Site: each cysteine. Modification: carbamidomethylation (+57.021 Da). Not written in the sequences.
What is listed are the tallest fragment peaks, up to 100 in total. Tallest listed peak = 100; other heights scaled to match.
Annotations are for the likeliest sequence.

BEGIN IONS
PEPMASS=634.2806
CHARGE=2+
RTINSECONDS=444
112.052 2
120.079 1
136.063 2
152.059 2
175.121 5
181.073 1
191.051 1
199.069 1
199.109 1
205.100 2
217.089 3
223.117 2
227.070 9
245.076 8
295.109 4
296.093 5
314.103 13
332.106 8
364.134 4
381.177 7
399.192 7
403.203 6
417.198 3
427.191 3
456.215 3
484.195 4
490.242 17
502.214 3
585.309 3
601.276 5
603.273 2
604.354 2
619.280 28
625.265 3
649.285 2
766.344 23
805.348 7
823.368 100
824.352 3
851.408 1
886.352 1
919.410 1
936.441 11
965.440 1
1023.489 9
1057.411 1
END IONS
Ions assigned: {"175.121": "y(1) +R", "403.203": "y(4) +GGN", "490.242": "y(5) +S", "619.280": "y(6) +E", "766.344": "y(7) +F", "823.368": "y(8) +G", "936.441": "y(9) +I", "1023.489": "y(10) +S", "245.076": "b(2) +ED", "332.106": "b(3) +S", "502.214": "b(5) +IG", "649.285": "b(6) +F", "601.276": "y(6)-H2O", "805.348": "y(8)-H2O", "919.410": "y(9)-NH3", "227.070": "b(2)-H2O", "314.103": "b(3)-H2O", "484.195": "b(5)-H2O", "625.265": "p-H2O 2+", "120.079": "imm F"}
Sequence: EDSIGFESGGNR 0.99
Modified residues: none
Bond coverage: 8 of 11
Observed mass: 1266.547 Da
Order not shown by the fragments: E1-D2, G9-N11

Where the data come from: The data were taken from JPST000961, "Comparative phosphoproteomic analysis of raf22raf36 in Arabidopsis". The sample analysed here came from Arabidopsis thaliana. The protease here was trypsin. Spectra from TripleTOF 5600.